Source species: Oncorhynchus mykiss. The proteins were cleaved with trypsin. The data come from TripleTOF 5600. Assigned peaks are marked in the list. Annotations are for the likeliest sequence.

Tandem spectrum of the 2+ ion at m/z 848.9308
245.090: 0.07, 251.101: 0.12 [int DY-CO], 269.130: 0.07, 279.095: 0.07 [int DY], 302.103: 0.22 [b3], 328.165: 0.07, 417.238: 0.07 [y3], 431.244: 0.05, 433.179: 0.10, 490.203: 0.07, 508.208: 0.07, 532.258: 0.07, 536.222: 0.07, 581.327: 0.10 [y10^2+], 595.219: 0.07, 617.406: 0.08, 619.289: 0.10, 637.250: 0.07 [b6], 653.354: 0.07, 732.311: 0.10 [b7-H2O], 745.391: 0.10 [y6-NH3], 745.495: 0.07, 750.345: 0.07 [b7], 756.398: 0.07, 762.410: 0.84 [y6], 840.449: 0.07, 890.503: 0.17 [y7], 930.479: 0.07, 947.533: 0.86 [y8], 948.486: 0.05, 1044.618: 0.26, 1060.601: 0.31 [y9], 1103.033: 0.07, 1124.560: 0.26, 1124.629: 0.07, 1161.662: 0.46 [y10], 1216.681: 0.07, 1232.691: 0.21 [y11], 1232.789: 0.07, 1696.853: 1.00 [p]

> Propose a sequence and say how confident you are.
1. GEDYATLGKPTFLER, probability 99%

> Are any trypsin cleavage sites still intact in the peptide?
Missed sites: 0.